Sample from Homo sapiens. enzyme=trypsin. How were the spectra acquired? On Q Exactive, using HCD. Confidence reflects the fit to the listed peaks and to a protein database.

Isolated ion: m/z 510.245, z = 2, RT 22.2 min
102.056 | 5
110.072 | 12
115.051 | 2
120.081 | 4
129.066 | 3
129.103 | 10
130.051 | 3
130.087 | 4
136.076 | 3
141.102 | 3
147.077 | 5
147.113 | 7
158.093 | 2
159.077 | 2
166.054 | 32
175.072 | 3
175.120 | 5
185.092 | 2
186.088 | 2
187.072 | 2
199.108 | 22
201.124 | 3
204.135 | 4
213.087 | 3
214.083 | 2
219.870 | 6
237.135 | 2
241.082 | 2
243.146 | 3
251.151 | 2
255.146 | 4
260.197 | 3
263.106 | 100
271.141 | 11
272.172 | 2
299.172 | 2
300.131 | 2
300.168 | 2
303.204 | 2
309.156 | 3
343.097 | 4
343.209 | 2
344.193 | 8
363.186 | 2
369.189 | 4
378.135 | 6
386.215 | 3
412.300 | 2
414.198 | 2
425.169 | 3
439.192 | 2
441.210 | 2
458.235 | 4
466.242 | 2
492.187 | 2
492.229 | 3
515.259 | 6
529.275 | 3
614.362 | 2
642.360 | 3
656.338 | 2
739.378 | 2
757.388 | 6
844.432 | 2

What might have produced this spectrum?
* TK(gg)NALDPM(ox) (confidence 99%)

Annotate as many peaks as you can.
102.056 y1-64, 158.093 int NA-28, 166.054 y1, 185.092 int DP-28, 186.088 int NA, 199.108 y2-64, 213.087 int DP, 263.106 y2, 299.172 int NAL, 344.193 b2, 378.135 y3, 414.198 int NALD, 441.210 b3-17, 458.235 b3, 529.275 b4, 614.362 a5, 642.360 b5, 739.378 b6-18, 757.388 b6

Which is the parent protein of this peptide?
Lysosomal Pro-X carboxypeptidase (PRCP, P42785), residues 461 to 468.

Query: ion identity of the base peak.
m/z 263.106 represents y2, namely the last 2 residues (PM), charge 1+.

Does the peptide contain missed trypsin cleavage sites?
Count: 0.